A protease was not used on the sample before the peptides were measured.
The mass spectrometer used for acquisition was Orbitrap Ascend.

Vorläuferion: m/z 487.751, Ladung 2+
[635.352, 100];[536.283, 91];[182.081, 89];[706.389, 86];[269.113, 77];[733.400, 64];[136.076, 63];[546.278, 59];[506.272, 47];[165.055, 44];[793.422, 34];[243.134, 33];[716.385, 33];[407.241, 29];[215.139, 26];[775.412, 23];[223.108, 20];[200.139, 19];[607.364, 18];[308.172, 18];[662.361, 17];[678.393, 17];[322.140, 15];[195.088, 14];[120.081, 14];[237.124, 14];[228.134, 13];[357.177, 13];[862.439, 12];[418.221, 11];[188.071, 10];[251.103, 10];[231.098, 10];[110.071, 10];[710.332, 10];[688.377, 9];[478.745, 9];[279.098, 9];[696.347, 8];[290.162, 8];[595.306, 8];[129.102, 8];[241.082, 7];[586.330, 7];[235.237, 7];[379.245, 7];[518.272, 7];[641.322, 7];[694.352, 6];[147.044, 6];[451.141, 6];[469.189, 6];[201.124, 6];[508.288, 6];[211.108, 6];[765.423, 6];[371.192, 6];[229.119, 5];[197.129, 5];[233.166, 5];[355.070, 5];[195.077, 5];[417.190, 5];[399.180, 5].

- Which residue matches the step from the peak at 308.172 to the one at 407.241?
  Gap: 99.069 | Match: valine (V) | Residue mass: 99.068

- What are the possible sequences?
  HGLVEVASY [confident, 99%]

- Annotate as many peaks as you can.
  imm. H = 110.071, imm. Y = 136.076, y(1) = 182.081, b(2) = 195.088, internal-VE-CO = 201.124, internal-VE-H2O = 211.108, internal-VE = 229.119, y(2)-H2O = 251.103, y(2) = 269.113, b(3)-H2O = 290.162, b(3) = 308.172, y(3)-H2O = 322.140, a(4) = 379.245, b(4) = 407.241, precursor-H2O²⁺ = 478.745, a(5) = 508.288, b(5)-H2O = 518.272, b(5) = 536.283, b(6) = 635.352, a(7) = 678.393, b(7)-H2O = 688.377, b(7) = 706.389, a(8) = 765.423, b(8)-H2O = 775.412, b(8) = 793.422

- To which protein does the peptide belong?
  Growth arrest and DNA damage-inducible protein GADD45 beta (GADD45B, O75293), residues 133 to 141.